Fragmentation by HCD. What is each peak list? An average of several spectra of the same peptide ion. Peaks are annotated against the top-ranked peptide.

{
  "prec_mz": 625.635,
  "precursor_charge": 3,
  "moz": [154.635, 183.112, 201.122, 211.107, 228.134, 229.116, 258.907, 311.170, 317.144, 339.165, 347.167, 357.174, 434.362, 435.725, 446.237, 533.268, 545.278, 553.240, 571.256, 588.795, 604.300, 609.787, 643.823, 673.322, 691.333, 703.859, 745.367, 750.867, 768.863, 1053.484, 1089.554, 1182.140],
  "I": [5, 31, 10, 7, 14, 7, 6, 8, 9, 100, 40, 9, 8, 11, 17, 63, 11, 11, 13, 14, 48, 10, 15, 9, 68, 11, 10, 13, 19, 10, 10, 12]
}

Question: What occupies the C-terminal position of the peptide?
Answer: Arginine, written R.

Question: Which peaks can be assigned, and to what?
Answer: 347.167 y3 +GDR; 446.237 y4 +V; 533.268 y5 +S; 604.300 y6 +A; 691.333 y7 +S; 1089.554 y11; 545.278 y11 2+; 588.795 y12 2+ +S; 768.863 y15 2+ +MTQ; 211.107 b2 +D[-18.0106]I; 339.165 b3 +Q; 571.256 b5 +MT; 673.322 y7-H2O; 643.823 y13-H2O 2+; 553.240 b5-H2O; 1053.484 b10-H2O; 183.112 a2; 311.170 a3; 201.122 internal LS; 317.144 internal TQS

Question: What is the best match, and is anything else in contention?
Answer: D[-18.0106]IQMTQSPSTLSASVGDR
Confidence: good
Could also be: none in contention

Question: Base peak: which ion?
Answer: The ion b3 gives the peak at m/z 339.165; it corresponds to the first 3 residues (DIQ), charge 1+.